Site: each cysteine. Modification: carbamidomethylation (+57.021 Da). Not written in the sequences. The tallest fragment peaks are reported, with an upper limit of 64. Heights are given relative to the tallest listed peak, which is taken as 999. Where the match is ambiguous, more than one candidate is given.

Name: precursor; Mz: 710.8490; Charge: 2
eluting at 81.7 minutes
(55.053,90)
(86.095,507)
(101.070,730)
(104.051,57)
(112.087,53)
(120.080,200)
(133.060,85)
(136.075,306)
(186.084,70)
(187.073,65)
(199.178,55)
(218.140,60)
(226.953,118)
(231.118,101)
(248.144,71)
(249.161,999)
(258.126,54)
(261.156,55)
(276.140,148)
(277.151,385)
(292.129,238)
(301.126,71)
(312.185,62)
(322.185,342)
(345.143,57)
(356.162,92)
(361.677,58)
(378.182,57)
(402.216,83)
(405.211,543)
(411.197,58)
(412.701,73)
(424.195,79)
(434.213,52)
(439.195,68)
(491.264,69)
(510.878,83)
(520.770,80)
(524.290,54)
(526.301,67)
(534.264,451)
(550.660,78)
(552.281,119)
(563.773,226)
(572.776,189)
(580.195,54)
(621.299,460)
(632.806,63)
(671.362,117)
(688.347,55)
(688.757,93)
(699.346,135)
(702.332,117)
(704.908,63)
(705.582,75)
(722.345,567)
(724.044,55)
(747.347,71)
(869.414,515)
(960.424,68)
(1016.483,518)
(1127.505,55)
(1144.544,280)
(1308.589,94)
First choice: IYQFFTSPDFR (near certain, 99%)
Mods: none | Elemental formula: C69H93N15O18 | Monoisotopic mass: 1419.6823 Da | From protein: Molybdopterin oxidoreductase (moz, I3R6P0)
Peak assignments:
249.161,a_2
101.070,imm(Q)
722.345,y_6
405.211,b_3
1016.483,y_8
869.414,y_7
86.095,imm(L/I)
621.299,y_5
534.264,y_4
277.151,b_2
322.185,y_2
136.075,imm(Y)
1144.544,y_9
292.129,internal-YQ
563.773,y_9-H2O^2
120.080,imm(F)
572.776,y_9^2
699.346,b_5
552.281,b_4
702.332,p-NH3^2
439.195,internal-YQF
361.677,y_6^2
1127.505,y_9-NH3
112.087,imm(R-NH3)

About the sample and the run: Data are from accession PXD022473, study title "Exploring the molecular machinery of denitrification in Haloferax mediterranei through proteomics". The analysed material came from Haloferax mediterranei ATCC 33500. Protease: trypsin. Fragmentation method: CID.